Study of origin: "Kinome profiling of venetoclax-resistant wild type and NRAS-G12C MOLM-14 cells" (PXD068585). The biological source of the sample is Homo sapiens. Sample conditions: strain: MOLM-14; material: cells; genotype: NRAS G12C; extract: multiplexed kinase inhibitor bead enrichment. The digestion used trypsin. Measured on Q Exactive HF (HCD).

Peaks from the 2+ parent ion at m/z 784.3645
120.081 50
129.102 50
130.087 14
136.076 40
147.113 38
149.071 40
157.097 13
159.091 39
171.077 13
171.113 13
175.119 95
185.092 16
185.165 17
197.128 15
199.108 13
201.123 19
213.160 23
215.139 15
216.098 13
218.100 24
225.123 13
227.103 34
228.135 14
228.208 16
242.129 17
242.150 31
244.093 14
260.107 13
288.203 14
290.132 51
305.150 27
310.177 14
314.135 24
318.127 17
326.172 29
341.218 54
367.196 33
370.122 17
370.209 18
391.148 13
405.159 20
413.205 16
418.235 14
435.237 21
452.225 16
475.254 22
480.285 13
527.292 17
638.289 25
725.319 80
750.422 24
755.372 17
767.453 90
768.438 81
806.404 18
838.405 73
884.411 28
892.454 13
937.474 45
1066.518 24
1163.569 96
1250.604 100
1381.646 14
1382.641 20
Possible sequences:
1. WMSPEVISGEGYGR, probability 99%
Modifications: none; Error: +0.5 ppm; Matched intensity: 44%; Backbone bonds with an ion: 10 of 13; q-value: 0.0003; Observed mass: 1566.714 Da; Cleavage: one end was not made by the enzyme; Order taken from the database: G9-E10, G11-G13
What each peak is:
136.076,imm(Y)
159.091,imm(W)
175.119,y1
244.093,GEG internal
290.132,a2
314.135,SPE internal
318.127,b2
326.172,PEV internal
405.159,b3
413.205,SPEV internal
452.225,y4
638.289,y6
725.319,y7
838.405,y8
937.474,y9
1066.518,y10
1163.569,y11
1250.604,y12
1381.646,y13
1382.641,y13 13C